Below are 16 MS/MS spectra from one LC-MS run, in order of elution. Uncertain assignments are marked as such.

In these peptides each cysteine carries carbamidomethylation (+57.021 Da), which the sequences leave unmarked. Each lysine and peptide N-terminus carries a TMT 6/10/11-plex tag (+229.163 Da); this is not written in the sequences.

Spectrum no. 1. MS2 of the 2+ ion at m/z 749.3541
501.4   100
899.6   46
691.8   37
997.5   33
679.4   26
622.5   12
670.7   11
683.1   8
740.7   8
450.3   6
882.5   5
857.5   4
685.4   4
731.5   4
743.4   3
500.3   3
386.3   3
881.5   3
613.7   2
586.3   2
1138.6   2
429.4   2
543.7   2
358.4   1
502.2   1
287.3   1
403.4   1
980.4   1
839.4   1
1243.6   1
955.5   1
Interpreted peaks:
- 287.3: b1
- 358.4: a2
- 386.3: b2
- 450.3: y8-98^2+
- 501.4: b3
- 502.2: b3 13C
- 613.7: b10-98^2+
- 740.7: precursor-18^2+
- 882.5: y7-18
- 899.6: y8-98
- 955.5: b7
- 997.5: y8
- 1138.6: b9-98
Ranking:
1. GVDPNSRNS(ph)SR	low
2. GVDPNSRNSS(ph)R	very low

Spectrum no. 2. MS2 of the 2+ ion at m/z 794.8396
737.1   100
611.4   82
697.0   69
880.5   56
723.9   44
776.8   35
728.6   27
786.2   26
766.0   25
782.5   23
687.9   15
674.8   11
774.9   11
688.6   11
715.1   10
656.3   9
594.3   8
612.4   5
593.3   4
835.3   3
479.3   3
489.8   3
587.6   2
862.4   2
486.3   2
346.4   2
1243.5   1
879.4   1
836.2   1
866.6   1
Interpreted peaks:
- 346.4: y3
- 486.3: b4
- 593.3: y6-18
- 594.3: y6-17
- 611.4: y6
- 612.4: y6 13C
- 656.3: b6-98
- 786.2: precursor-18^2+
- 835.3: y8
- 836.2: y8 13C
- 880.5: b8-98
- 1243.5: b11
Ranking:
1. GAGATS(ph)GS(ph)PPAGRN	moderate
2. GAGAT(ph)SGS(ph)PPAGRN	very low

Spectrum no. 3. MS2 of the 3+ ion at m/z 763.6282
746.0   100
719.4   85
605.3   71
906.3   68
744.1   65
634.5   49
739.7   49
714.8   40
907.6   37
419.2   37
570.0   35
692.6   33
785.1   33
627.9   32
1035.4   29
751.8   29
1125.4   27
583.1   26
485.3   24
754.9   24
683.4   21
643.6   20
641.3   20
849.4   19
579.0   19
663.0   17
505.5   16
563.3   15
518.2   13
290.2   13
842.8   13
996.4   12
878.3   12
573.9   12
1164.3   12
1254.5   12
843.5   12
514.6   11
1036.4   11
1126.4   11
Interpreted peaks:
- 290.2: y2
- 419.2: y3
- 485.3: b3
- 518.2: y9^2+
- 563.3: b8^2+
- 573.9: y10-18^2+
- 579.0: b9-98^2+
- 583.1: y10^2+
- 605.3: y5
- 627.9: b9^2+
- 641.3: b5-98
- 643.6: b10-98^2+
- 683.4: b10-18^2+
- 692.6: b10^2+
- 842.8: b13^2+
- 849.4: y7
- 906.3: y8
- 996.4: b7
- 1035.4: y9
- 1036.4: y9 13C
- 1125.4: b8
- 1126.4: b8 13C
- 1164.3: y10
- 1254.5: b9
Ranking:
1. GPTSS(ph)PCEEEGDEGEEDR	moderate
2. GPTS(ph)SPCEEEGDEGEEDR	very low

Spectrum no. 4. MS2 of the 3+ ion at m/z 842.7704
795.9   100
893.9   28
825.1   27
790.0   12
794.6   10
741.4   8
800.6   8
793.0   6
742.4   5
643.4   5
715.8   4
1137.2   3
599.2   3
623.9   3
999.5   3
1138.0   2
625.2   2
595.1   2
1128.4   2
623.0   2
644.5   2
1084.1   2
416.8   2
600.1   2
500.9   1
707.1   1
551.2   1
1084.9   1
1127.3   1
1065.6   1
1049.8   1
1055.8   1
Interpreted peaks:
- 643.4: y6-98
- 644.5: y6-98 13C
- 715.8: b11^2+
- 741.4: y6
- 794.6: b13^2+
- 893.9: b15^2+
- 999.5: y10-98
Ranking:
1. ASSKPATSGPSSAVVPNTS(ph)SR	low
2. ASSKPATSGPSSAVVPNTSS(ph)R	very low
3. ASSKPATSGPSSAVVPNT(ph)SSR	very low

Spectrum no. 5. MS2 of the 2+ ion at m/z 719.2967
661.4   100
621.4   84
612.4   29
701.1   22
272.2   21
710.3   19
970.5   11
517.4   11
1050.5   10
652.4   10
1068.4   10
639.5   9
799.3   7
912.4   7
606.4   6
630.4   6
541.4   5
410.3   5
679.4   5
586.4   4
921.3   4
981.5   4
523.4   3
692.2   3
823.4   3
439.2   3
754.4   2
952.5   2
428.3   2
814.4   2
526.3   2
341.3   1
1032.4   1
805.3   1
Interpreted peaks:
- 272.2: y2
- 341.3: y3-98
- 428.3: y4-98
- 439.2: y3
- 517.4: b3
- 526.3: y4
- 541.4: y5-98
- 586.4: b4-98
- 639.5: y5
- 710.3: precursor-18^2+
- 754.4: y6
- 799.3: b5
- 814.4: b6-98
- 823.4: y7-98
- 912.4: b6
- 921.3: y7
- 981.5: b7-18
- 1068.4: b8-98
Ranking:
1. ATDS(ph)DLSS(ph)PR	high
Elemental formula: C49[13C]4H91N14[15N]O27P2; Calculated monoisotopic mass: 1436.5789 Da; Mass error: -0.0 ppm; Order taken from the database: A1-D3, P9-R10

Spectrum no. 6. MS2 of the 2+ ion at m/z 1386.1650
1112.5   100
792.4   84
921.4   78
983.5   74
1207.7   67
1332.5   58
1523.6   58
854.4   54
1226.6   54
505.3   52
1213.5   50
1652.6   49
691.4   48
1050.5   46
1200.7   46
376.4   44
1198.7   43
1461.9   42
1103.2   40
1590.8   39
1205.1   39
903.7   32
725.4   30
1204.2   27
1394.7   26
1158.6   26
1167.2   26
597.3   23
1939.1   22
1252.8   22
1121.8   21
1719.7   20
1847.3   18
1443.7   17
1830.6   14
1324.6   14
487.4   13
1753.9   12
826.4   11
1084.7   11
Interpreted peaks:
- 376.4: y1
- 921.4: y6
- 1198.7: b20^2+
- 1461.9: y10
- 1590.8: b13
Ranking:
1. TSNSQHGNSAPS(ph)LLM(ox)PLPGT(ph)K	low
2. TSNS(ph)QHGNSAPSLLM(ox)PLPGT(ph)K	very low
3. TS(ph)NSQHGNSAPSLLM(ox)PLPGT(ph)K	very low
4. T(ph)SNSQHGNSAPSLLM(ox)PLPGT(ph)K	very low

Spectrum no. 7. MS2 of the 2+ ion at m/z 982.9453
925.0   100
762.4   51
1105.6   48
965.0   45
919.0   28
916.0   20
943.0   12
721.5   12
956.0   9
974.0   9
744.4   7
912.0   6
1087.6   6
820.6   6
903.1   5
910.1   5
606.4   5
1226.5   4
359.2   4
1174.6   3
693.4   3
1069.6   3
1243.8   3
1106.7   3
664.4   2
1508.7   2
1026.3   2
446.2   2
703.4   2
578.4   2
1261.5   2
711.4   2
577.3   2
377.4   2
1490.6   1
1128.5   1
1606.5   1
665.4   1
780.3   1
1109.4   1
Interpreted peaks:
- 377.4: y3
- 606.4: b3
- 664.4: y6
- 693.4: b4
- 721.5: y7
- 762.4: b5-98
- 820.6: y8
- 974.0: precursor-18^2+
- 1087.6: y11-18
- 1105.6: y11
- 1106.7: y11 13C
- 1174.6: y12-98
- 1226.5: b9-18
Ranking:
1. ESCSS(ph)PSTVGSSLTTR	moderate
2. ESCSSPS(ph)TVGSSLTTR	very low

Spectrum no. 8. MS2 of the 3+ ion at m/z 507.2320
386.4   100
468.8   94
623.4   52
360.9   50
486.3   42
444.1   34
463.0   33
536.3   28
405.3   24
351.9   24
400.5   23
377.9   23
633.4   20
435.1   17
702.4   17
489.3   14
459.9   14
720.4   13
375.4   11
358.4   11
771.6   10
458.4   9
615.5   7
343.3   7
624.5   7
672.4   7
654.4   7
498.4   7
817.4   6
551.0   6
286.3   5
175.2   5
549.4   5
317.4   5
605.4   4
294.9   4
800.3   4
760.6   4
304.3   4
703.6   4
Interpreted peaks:
- 175.2: y1
- 304.3: y2
- 351.9: y6-18^2+ or b4-98^2+
- 358.4: b1
- 360.9: y6^2+
- 400.5: b5-98^2+
- 405.3: y3
- 444.1: y7^2+ or b6-98^2+
- 458.4: a2
- 468.8: y8-98^2+
- 486.3: b2
- 536.3: y4
- 549.4: b7-18^2+
- 615.5: b3-18
- 623.4: y5
- 633.4: b3
- 702.4: b4-98
- 703.6: b4-98 13C
- 720.4: y6
- 800.3: b4
Ranking:
1. QQFS(ph)PSMTER	high
2. QQFSPS(ph)MTER	very low
Elemental formula: C58[13C]4H100N16[15N]O23PS; Calculated monoisotopic mass: 1518.6741 Da; Mass error: +0.1 ppm; Order taken from the database: none

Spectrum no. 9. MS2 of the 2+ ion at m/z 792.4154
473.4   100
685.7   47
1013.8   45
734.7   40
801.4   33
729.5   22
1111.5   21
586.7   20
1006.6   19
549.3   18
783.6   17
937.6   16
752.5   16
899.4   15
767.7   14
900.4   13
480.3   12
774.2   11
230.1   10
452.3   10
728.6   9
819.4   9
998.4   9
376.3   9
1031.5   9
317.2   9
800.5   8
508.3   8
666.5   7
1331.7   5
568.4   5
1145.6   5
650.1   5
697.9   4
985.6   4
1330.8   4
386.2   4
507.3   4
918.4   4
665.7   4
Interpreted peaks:
- 317.2: b1
- 376.3: y1
- 452.3: a2
- 473.4: y2
- 480.3: b2
- 507.3: b7-98^2+
- 549.3: b3-98
- 568.4: y3-18
- 586.7: y3
- 685.7: y4
- 783.6: precursor-18^2+
- 800.5: y5
- 801.4: b5-98
- 899.4: b5
- 937.6: y6
- 998.4: b6
- 1006.6: y7-98
- 1111.5: b7
Ranking:
1. SYS(ph)HDVLPK	very high
Elemental formula: C63[13C]8H113N14[15N]2O22P; Calculated monoisotopic mass: 1582.8162 Da; Mass error: +0.0 ppm; Order taken from the database: none

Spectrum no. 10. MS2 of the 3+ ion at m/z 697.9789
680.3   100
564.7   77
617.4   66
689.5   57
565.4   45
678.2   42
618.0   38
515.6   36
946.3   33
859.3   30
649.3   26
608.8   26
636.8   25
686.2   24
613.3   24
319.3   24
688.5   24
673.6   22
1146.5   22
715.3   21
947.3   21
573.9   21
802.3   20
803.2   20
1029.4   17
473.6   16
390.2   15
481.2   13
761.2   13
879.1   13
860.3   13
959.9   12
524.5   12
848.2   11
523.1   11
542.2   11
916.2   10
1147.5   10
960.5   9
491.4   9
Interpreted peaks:
- 390.2: y4
- 473.6: y10^2+
- 523.1: y11^2+
- 573.9: b8^2+
- 613.3: b3
- 617.4: b9^2+
- 636.8: b10-18^2+
- 680.3: b11-18^2+
- 689.5: b11^2+
- 715.3: y7
- 802.3: y8
- 859.3: y9
- 860.3: y9 13C
- 916.2: b16^2+
- 946.3: y10
- 947.3: y10 13C
- 960.5: b6
- 1029.4: b7-18
- 1146.5: b8
- 1147.5: b8 13C
Ranking:
1. GYYSPYSVSGSGS(ph)TAGSR	high
2. GYYSPYSVSGS(ph)GSTAGSR	very low
3. GYYSPYSVSGSGST(ph)AGSR	very low
Elemental formula: C84[13C]4H132N22[15N]O34P; Calculated monoisotopic mass: 2090.9149 Da; Mass error: -0.0 ppm; Order taken from the database: G1-Y3, S4-Y6, G12-T14, A15-G16, S17-R18

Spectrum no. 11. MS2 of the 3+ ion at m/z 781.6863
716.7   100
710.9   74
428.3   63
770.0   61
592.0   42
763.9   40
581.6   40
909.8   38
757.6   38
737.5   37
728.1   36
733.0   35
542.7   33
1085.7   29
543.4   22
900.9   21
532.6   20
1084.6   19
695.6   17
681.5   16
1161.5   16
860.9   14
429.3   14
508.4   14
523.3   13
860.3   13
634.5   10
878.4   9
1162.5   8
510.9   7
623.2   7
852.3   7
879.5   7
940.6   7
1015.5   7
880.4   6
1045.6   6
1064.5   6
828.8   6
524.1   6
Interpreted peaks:
- 428.3: y4
- 429.3: y4 13C
- 508.4: b7^2+
- 542.7: b8-98^2+
- 581.6: y11^2+
- 592.0: b8^2+
- 634.5: b4
- 681.5: y7-98
- 860.3: b6-18
- 878.4: b6
- 909.8: b15-98^2+
- 1015.5: b7
- 1064.5: y10
- 1084.6: b8-98
- 1161.5: y11
- 1162.5: y11 13C
Ranking:
1. AM(ox)VSPFHS(ph)PPSTPSS(ph)PGVR	moderate
2. AM(ox)VSPFHS(ph)PPSTPS(ph)SPGVR	very low

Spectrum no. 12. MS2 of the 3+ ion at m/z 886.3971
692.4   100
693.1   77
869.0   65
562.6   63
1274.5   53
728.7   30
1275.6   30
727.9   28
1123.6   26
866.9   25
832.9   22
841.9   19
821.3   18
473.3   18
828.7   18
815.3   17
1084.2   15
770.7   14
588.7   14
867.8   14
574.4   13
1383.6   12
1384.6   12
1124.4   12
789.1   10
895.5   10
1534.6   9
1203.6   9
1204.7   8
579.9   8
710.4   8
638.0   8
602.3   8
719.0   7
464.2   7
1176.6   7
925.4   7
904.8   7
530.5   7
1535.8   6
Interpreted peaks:
- 464.2: y4
- 530.5: a3
- 562.6: y10^2+
- 602.3: b8^2+
- 692.4: y12^2+
- 710.4: y6
- 727.9: y13^2+
- 821.3: y7-17
- 832.9: y15^2+
- 866.9: b13^2+
- 895.5: b6-98
- 1123.6: y10
- 1124.4: y10 13C
- 1176.6: b9-98
- 1203.6: b8
- 1204.7: b8 13C
- 1274.5: b9
- 1275.6: b9 13C
- 1383.6: y12
- 1384.6: y12 13C
- 1534.6: b11
- 1535.8: b11 13C
Ranking:
1. QLSS(ph)TS(ph)PLAPYPTSQM(ox)VSSDR	low
2. QLS(ph)STS(ph)PLAPYPTSQM(ox)VSSDR	very low
3. QLSST(ph)S(ph)PLAPYPTSQM(ox)VSSDR	very low

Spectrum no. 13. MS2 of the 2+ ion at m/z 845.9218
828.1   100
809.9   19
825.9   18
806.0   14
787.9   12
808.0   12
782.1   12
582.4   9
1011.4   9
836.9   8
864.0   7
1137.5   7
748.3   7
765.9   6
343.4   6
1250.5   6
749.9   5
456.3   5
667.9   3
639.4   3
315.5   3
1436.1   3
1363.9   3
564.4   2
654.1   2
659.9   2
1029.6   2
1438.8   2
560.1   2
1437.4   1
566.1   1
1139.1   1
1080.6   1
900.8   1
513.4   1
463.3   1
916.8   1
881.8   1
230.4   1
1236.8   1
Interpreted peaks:
- 315.5: a1
- 343.4: b1
- 456.3: b2
- 463.3: y5
- 513.4: b3
- 564.4: y6
- 582.4: b4-98
- 639.4: b5-98
- 836.9: precursor-18^2+
- 1011.4: y11
- 1029.6: b9-98
- 1080.6: y12-98
- 1137.5: y13-98
- 1250.5: y14-98
Ranking:
1. LLGS(ph)GYGGLTGGSSR	very high
Elemental formula: C66[13C]4H117N19[15N]O26P; Calculated monoisotopic mass: 1689.8290 Da; Mass error: +0.0 ppm; Order taken from the database: G5-L9, G11-R15

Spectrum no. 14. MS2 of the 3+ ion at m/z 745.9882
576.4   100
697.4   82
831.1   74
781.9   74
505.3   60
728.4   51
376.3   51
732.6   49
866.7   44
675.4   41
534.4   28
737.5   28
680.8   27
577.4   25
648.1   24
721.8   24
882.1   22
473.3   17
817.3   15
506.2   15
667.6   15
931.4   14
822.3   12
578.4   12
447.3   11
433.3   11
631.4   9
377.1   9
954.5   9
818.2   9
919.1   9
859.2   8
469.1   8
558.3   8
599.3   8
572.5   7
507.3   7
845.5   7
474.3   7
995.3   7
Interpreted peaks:
- 376.3: y1
- 377.1: y1 13C
- 505.3: y2
- 506.2: y2 13C
- 558.3: y3-18
- 572.5: y8^2+
- 576.4: y3
- 577.4: y3 13C
- 667.6: b10-98^2+
- 675.4: y4
- 732.6: b11-98^2+
- 817.3: b13-98^2+
- 831.1: b12^2+
- 859.2: b5
- 866.7: b13^2+
- 882.1: b14-98^2+
- 995.3: b7-98
Ranking:
1. EGS(ph)EFSFS(ph)DGEVAEK	low
2. EGS(ph)EFS(ph)FSDGEVAEK	very low
3. EGSEFS(ph)FS(ph)DGEVAEK	very low

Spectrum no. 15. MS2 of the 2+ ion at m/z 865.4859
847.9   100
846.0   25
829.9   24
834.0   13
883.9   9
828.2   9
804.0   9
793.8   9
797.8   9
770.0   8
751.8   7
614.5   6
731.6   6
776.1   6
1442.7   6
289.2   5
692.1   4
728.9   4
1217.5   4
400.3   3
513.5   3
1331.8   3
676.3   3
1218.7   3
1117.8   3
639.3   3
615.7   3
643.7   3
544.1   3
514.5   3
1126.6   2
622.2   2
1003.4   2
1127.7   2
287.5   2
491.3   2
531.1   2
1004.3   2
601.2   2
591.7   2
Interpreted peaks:
- 289.2: y2
- 400.3: b2
- 491.3: y4
- 513.5: b3
- 614.5: b4
- 1003.4: y9
- 1126.6: b9
- 1217.5: y11
- 1218.7: y11 13C
Ranking:
1. GLITIAAQELSDNR	high
Elemental formula: C71[13C]4H129N20[15N]O25; Calculated monoisotopic mass: 1728.9573 Da; Mass error: -0.0 ppm; Order taken from the database: G1-L2, A6-E9, S11-D12, N13-R14

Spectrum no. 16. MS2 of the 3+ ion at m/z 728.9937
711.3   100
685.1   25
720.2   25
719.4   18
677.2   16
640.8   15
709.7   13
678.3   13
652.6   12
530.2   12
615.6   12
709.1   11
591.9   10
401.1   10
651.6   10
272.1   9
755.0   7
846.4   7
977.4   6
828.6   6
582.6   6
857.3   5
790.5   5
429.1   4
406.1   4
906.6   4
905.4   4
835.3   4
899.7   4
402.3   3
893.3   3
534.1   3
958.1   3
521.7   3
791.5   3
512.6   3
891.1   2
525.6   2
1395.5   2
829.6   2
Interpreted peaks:
- 272.1: y2
- 401.1: y3
- 429.1: b7-98^2+
- 521.7: b8^2+
- 530.2: y4
- 591.9: b10-98^2+
- 615.6: y10^2+
- 640.8: b10^2+
- 677.2: y5
- 755.0: b12^2+
- 857.3: b7-98
- 893.3: b14^2+
- 905.4: y7
- 1395.5: b11
Ranking:
1. LSASSS(ph)ISS(ph)ADLFEEPR	very low
2. LSASS(ph)SISS(ph)ADLFEEPR	very low
3. LSAS(ph)SSISS(ph)ADLFEEPR	very low
4. LSASSS(ph)IS(ph)SADLFEEPR	very low

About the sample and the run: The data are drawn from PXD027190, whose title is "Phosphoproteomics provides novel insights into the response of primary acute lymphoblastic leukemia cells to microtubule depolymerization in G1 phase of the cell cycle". The specimen is from Homo sapiens. Recorded for this sample: strain: ALL-5 primary acute lymphoblastic leukemia cells; material: cells (G1 phase, elutriated); health: acute lymphoblastic leukemia; medium: Iscove's Modified Dulbecco's Medium with supplements; extract: phosphopeptide enriched (TiO2 and Fe-NTA). Digested with trypsin. MS instrument: Orbitrap Fusion Lumos. Fragment m/z values are accurate only to about 0.5.